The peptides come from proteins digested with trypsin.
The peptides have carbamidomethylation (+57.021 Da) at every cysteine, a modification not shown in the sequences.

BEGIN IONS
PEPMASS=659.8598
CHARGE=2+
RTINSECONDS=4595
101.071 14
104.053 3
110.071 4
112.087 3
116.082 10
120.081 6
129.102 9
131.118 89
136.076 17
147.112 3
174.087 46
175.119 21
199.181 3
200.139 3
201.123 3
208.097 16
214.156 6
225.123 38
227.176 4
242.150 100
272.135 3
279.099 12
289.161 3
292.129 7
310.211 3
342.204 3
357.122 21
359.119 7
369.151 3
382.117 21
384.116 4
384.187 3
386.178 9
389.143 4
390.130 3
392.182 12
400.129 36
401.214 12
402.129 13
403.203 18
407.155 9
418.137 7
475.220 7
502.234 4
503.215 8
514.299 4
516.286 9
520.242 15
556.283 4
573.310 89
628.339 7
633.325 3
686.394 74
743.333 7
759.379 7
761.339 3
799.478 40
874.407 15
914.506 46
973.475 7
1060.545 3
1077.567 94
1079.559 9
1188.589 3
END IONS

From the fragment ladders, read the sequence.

Converting the precursor at m/z 659.8598 (2+) to neutral mass gives 1317.705 Da.

y fragments, read from the C-terminus, starting with one water and one proton (19.018):
y1 175.119: +156.101 = R
y2 289.161: +114.042 = N
y3 403.203: +114.042 = N
y4 516.286: +113.083 = L/I
y5 573.310: +57.024 = G
y6 686.394: +113.084 = L/I
y7 799.478: +113.084 = L/I
y8 914.506: +115.028 = D
y9 1077.567: +163.061 = Y
MH+ - last y ion: 241.15 = possibly L/I + Q

Reading the b ions from the N-terminus, with a proton (1.007) as the start:
b2 242.150: +241.143 = possibly L/I + Q
b4 520.242: +278.092 = possibly D + Y, or F + M, or M + M(+15.99)
b5 633.325: +113.083 = L/I

Putting the steps together: [241.143]YDLLGLNNR. This is not a full sequence. Each L may be isoleucine.

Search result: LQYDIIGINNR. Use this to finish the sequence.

The gap of 241.143 is LQ, calculated 241.143.
Total: 1317.704 Da calculated, 1317.705 Da from the precursor.

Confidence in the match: very strong, 99%
Peak assignments:
mz,ion
101.071,imm Q
112.087,imm R-NH3
136.076,imm Y
175.119,y1
199.181,II-CO internal
214.156,a2
225.123,b2-NH3
227.176,II internal
242.150,b2
272.135,y2-NH3
279.099,YD internal
289.161,y2
292.129,QY internal
342.204,DII internal
386.178,y3-NH3
392.182,YDI internal
403.203,y3
407.155,QYD internal
502.234,b4-H2O
503.215,b4-NH3
516.286,y4
520.242,b4
556.283,y5-NH3
573.310,y5
633.325,b5
686.394,y6
799.478,y7
914.506,y8
1060.545,y9-NH3
1077.567,y9
1188.589,y10-NH3